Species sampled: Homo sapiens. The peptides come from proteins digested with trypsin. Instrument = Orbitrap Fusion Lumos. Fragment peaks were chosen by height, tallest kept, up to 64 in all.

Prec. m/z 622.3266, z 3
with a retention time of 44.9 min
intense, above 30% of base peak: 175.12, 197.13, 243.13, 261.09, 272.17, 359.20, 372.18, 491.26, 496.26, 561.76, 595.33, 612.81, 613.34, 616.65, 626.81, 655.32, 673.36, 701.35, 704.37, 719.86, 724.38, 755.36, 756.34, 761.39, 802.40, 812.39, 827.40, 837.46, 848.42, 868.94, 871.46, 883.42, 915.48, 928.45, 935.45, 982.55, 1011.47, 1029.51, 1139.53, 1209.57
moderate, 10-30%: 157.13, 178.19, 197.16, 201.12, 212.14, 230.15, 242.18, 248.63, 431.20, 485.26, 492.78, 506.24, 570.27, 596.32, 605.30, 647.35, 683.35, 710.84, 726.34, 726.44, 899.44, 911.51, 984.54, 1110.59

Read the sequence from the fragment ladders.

The 3+ precursor ion, m/z 622.3266, has neutral mass 1863.958 Da.

From the C-terminus, the y series, with water plus one proton (19.018) as its origin:
y1 175.12: +156.10 = R
y2 272.17: +97.05 = P
y3 359.20: +87.03 = S
y4 496.26: +137.06 = H
y5 595.33: +99.07 = V
y6 755.36: +160.03 = C(+57.02)
y7 883.42: +128.06 = Q
y? 1011.47: +128.05 = maybe Q, or A + G; order not shown
y? 1139.53: +128.06 = Q
From the final y ion to the full peptide (MH+): 725.44 = a gap, not read here

b ions read from the N-terminal end; the starting point is a proton (1.007):
b2 242.18: +241.17 = maybe K + L/I; order not shown
b? 726.44: +484.26 = a gap, not read here
b? 911.51: +185.07 = maybe A + N, or G + Q; order not shown
b? 982.55: +71.04 = A
b? 1110.59: +128.04 = Q

Between the cleavages of b 911.51 and y 1011.47, by the precursor mass: 57.01 = G

So far the sequence reads <gap 241.17><gap 484.26>QGAQC[Carbamidomethyl]VHSPR, with masses in place of the unread parts.

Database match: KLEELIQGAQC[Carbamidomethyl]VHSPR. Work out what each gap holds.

241.17 = KL (calculated 241.179)
484.26 = EELI (calculated 484.253)
Whole peptide: calculated 1863.963 Da, measured 1863.958.

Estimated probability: 0.99
What each peak is: y1 (175.12), y2 (272.17), y3 (359.20), y4 (496.26), y4++ (248.63), y5 (595.33), y6 (755.36), y7 (883.42), y9 (1011.47), y9++ (506.24), y10 (1139.53), y10++ (570.27), y11++ (626.81), y12++ (683.35), y14++ (812.39), y15++ (868.94), b2 (242.18), b6 (726.44), b8 (911.51), b9 (982.55), b10 (1110.59), y10-NH3++ (561.76), b5-NH3 (596.32), b7-NH3 (837.46), parent-NH3+++ (616.65), int(LE) (243.13), int(LEE) (372.18), int(LEEL) (485.26)